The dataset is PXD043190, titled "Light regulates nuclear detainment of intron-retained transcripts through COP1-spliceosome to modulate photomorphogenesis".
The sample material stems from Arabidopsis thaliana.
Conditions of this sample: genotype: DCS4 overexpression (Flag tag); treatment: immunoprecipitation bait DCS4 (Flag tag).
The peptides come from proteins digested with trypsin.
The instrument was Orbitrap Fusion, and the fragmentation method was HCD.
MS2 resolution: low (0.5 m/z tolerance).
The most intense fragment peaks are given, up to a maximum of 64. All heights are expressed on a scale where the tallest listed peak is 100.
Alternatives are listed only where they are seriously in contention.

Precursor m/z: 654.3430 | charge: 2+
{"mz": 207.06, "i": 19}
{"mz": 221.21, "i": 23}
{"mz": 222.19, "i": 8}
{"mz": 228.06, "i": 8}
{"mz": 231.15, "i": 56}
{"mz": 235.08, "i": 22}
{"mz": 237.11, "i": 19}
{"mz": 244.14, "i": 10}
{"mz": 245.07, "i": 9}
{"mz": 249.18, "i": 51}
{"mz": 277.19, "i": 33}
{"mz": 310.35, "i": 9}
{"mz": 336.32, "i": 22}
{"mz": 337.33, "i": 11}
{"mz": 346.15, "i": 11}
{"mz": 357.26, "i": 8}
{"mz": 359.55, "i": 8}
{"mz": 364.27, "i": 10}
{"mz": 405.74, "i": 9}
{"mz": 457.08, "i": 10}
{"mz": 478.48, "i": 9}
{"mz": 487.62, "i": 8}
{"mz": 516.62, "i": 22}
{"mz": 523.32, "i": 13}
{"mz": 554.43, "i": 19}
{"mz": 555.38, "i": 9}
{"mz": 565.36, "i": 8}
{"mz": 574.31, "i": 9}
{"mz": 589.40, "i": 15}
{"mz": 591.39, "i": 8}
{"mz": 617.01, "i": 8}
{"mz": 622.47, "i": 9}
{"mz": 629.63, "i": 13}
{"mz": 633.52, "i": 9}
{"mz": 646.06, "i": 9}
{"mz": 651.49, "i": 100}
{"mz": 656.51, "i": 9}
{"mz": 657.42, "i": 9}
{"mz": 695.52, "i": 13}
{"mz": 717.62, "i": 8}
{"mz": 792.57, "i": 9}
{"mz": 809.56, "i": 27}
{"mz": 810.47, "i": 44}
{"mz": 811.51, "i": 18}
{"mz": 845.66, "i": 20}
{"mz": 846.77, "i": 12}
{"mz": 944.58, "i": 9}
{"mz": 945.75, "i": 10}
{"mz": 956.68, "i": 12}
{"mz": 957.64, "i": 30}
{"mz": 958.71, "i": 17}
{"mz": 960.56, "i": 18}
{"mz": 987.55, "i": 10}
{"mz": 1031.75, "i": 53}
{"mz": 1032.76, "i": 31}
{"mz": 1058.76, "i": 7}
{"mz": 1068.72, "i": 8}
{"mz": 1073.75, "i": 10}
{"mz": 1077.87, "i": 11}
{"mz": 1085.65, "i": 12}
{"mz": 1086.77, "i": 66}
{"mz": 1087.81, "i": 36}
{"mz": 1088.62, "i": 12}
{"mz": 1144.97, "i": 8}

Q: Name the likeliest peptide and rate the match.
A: YLSVGHPPFYK
Confidence: 0.99

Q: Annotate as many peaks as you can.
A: 249.18 (a2), 277.19 (b2), 310.35 (y2), 336.32 (a3), 346.15 (b3-18), 364.27 (b3), 516.62 (y9^2), 554.43 (y4), 555.38 (y4 iso1), 651.49 (y5), 657.42 (b6), 845.66 (y7), 846.77 (y7 iso1), 944.58 (y8), 1031.75 (y9), 1032.76 (y9 iso1), 1144.97 (y10)